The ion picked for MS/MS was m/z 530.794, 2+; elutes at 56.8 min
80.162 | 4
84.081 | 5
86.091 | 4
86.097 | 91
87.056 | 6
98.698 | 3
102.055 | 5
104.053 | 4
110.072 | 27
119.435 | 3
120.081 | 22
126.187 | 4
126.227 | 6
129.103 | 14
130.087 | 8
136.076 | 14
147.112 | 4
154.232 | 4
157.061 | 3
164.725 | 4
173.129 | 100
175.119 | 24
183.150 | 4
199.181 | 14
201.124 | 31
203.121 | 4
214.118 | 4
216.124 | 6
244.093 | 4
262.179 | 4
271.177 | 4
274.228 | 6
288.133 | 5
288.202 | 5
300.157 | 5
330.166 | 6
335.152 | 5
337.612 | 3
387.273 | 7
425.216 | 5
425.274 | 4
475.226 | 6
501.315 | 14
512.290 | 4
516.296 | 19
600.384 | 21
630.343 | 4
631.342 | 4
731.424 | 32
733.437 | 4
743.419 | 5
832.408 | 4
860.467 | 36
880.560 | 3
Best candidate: SLEMVNVLR
Assignment confidence: secure, 99%
Chemical formula: C45H81N13O14S
Calculated monoisotopic mass: 1059.5747 Da
Intensity explained: 61%
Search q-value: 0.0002
From protein: Prefoldin subunit 3 (mgr, Q9VGP6)
Position in protein: 82-90
Taxon: Drosophila melanogaster
Matched peaks: a2 = 173.129, imm L/I = 86.097, y7 = 860.467, y6 = 731.424, b2 = 201.124, y1 = 175.119, y5 = 600.384, y4 = 501.315, y3 = 387.273, b3 = 330.166, imm N = 87.056, imm E = 102.055, y2 = 288.202, y2-NH3 = 271.177, imm M = 104.053, internal VN = 214.118

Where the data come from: Source species: Drosophila melanogaster. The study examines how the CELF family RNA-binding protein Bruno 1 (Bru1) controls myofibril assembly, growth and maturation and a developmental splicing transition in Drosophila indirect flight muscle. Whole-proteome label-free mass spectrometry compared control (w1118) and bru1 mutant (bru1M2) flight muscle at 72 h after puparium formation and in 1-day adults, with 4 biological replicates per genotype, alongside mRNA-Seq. The sample: material: flight muscle. Protein cleavage by trypsin. The peptide ions were fragmented by HCD; the mass spectrometer was Q Exactive HF.